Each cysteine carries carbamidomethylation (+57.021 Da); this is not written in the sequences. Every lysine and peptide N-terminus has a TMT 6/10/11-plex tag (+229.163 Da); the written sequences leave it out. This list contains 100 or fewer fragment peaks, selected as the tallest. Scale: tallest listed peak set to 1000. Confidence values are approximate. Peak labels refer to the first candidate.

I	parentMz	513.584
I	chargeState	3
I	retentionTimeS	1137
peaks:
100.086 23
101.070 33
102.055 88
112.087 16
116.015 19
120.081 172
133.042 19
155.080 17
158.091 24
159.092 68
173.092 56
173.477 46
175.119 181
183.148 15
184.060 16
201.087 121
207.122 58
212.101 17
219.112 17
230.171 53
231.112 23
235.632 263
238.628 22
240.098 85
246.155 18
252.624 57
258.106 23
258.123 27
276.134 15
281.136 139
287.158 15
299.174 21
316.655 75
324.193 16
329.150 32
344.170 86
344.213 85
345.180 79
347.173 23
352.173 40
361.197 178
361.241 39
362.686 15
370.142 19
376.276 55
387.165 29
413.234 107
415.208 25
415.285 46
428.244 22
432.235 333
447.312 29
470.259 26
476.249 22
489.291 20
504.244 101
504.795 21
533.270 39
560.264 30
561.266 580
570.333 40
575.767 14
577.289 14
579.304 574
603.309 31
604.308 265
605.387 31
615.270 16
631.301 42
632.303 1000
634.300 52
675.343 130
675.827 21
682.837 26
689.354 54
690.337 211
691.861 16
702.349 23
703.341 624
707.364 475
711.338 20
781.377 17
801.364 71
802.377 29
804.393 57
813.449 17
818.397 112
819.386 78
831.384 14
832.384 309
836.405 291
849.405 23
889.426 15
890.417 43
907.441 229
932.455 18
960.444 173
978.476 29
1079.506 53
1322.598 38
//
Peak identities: b4 = 632.303, b5 = 703.341, b3 = 561.266, y4 = 579.304, y5 = 707.364, y3 = 432.235, b6 = 832.384, y6 = 836.405, a4 = 604.308, y7 = 907.441, y5-17 = 690.337, y1 = 175.119, y2 = 361.197, b7 = 960.444, Imm-F = 120.081, a5 = 675.343, internal AE = 201.087, y6-18 = 818.397, b2 = 504.244, Imm-E = 102.055, y2-17 = 344.170, b1 = 344.213, internal EQ-18 = 240.098, Imm-W = 159.092, internal AE-28 = 173.092, intact tag = 230.171, y7-17 = 890.417, a3 = 533.270, Imm-Q = 101.070, y8 = 978.476, internal AW = 258.123, y3-17 = 415.208, y1-17 = 158.091, internal QFA = 347.173, internal EQ = 258.106, a2 = 476.249, Imm-C(cam) = 133.042, internal FA = 219.112, Imm-R-17 = 112.087, b4-17 = 615.270, y7-18 = 889.426, internal QF = 276.134
Call: NCGAAEQFAWR
P(correct): 99%
Matched intensity: 75%
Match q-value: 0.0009
Protein: Peptidase M11 gametolysin domain-containing protein (CHLRE_09g396772v5, A0A2K3DEM9)
Protein's organism: Chlamydomonas reinhardtii
Residues the ladder does not order: none

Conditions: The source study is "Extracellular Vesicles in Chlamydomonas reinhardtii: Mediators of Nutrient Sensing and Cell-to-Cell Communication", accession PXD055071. The sample was taken from Chlamydomonas reinhardtii. Recorded for this sample: material: extracellular vesicles from culture medium. The proteins underwent trypsin digestion. Instrument used: Orbitrap Fusion. Fragmentation used: HCD.